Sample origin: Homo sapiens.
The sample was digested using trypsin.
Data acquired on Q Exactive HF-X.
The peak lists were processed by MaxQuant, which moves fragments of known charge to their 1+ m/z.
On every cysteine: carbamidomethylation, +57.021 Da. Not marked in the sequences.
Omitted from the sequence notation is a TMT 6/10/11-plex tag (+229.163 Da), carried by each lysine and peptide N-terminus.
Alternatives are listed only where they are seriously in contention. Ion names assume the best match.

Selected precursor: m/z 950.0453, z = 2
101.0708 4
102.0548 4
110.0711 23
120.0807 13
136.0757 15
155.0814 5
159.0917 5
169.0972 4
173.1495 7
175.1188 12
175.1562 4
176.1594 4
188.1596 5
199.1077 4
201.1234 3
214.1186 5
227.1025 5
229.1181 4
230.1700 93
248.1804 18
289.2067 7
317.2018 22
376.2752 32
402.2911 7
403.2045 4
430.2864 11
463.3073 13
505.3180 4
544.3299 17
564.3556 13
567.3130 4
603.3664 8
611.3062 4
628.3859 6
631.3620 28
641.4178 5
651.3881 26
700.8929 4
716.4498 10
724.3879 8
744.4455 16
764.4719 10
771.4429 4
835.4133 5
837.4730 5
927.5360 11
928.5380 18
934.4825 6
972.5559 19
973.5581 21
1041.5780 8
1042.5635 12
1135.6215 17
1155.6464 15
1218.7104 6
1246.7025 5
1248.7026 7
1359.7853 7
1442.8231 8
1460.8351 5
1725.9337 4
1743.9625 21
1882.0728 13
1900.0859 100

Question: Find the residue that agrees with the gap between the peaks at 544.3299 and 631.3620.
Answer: The step is 87.0321; serine (S) has residue mass 87.0320 and matches it.

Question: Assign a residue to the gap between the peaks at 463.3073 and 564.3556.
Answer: A gap of 101.0483 fits threonine (T), residue mass 101.0477.

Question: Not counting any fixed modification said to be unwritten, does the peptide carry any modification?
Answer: No modification to report.

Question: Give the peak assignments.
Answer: y1 +K at 376.2752; y2 +S at 463.3073; y3 +T at 564.3556; y4 +S at 651.3881; y5 +I at 764.4719; y6 +Y at 927.5360; y7 +D at 1042.5635; y8 +L at 1155.6464; b1 +S at 317.2018; b2 +I at 430.2864; b3 +N at 544.3299; b4 +S at 631.3620; b5 +I at 744.4455; b7 +LD at 972.5559; b8 +Y at 1135.6215; b9 +I at 1248.7026; a1 at 289.2067; a2 at 402.2911; a4 at 603.3664; a5 at 716.4498; imm(Y) at 136.0757; tag ion at 230.1700; b7+i at 973.5581

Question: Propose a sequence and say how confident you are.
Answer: SINSILDYISTSK (prob. 0.99)

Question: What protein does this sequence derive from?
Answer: COP9 signalosome complex subunit 2 (COPS2, P61201), residues 111 to 123.

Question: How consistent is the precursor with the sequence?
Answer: Calculated m/z: 950.0456; error: -0.3 ppm.

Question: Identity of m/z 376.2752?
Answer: The identity of the m/z 376.2752 peak is y1: the last residue (K), charge 1+.

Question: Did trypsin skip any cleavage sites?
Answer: No missed cleavages.